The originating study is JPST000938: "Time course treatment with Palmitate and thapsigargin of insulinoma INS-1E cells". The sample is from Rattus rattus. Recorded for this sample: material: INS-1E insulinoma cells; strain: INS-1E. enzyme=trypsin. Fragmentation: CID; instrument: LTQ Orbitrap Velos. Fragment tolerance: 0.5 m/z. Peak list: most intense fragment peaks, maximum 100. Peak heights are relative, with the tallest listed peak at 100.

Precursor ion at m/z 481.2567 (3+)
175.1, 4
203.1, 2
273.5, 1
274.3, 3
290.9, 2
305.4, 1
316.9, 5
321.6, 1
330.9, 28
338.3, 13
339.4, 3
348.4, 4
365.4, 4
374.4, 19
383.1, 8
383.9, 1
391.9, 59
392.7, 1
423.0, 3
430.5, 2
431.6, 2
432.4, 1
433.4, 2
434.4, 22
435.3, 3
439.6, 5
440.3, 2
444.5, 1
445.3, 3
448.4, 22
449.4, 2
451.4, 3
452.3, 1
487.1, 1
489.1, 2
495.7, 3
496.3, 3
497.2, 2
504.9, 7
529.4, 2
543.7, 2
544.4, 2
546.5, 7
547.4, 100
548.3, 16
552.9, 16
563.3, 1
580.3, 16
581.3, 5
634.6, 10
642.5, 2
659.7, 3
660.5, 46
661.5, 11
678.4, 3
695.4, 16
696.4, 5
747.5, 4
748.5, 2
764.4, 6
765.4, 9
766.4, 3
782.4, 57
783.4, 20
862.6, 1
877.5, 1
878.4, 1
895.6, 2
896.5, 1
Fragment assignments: y1 +R 175.1, y2 +Y 338.3, y4 +NQ 580.3, y4^2+ 290.9, y5 +D 695.4, y5^2+ 348.4, y6 +S 782.4, y6^2+ 391.9, y7 +I 895.6, y8^2+ +L 504.9, b1 +(itraq8)-E 434.4, b2 +L 547.4, b3 +I 660.5, b3^2+ 330.9, b4 +S 747.5, b4^2+ 374.4, b5 +D 862.6, b7^2+ +NQ 552.9, b8^2+ +Y 634.6, y6-H2O 764.4, y6-NH3 765.4, b2-H2O 529.4, b3-H2O 642.5, b4-H2O^2+ 365.4, y7^2+ or y3-H2O 448.4, b1 13C 435.3, b2 13C 548.3, y4 13C 581.3, b3 13C 661.5, y5 13C 696.4, b4 13C 748.5, y6-NH3 13C 766.4, y6 13C 783.4, y7 13C 896.5
Rank 1: (itraq8)-ELISDNQYR
Reliability: 99%
Monoisotopic mass: 1440.7516 Da
Mass error: -2.3 ppm
Share of listed intensity explained: 86%
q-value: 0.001
Order taken from the database: N6-Q7